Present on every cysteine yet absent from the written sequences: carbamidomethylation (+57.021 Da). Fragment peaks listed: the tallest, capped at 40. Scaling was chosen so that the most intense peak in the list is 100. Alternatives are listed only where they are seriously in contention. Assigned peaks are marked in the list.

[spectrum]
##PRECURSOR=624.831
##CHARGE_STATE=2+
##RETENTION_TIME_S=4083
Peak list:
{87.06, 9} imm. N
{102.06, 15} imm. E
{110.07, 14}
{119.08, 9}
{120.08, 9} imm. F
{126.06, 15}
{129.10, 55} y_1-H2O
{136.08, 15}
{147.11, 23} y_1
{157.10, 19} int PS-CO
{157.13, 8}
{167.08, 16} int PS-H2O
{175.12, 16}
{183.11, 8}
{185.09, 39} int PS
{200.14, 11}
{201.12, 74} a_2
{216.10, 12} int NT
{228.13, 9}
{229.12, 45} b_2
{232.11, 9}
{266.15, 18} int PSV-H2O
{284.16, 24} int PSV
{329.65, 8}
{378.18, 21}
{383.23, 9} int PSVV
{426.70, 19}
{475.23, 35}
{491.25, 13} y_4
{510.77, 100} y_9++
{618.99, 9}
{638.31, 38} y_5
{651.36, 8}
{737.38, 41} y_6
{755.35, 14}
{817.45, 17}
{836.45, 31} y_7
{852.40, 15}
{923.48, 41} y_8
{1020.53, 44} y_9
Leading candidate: VEPSVVFNTEK, fairly high
Calculated mass: 1247.6398 Da; Explained intensity: 72%; Bonds covered: 7 of 10; From protein: RING-type E3 ubiquitin transferase (NEMVEDRAFT_v1g244505, A7SDG7); Measured neutral mass: 1247.647 Da; Stretches of unproven order: V1-E2, N8-E10

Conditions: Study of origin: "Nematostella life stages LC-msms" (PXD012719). The sample material stems from Nematostella vectensis. The protein sample was treated with trypsin for digestion. MS/MS on Q Exactive, fragmentation by HCD.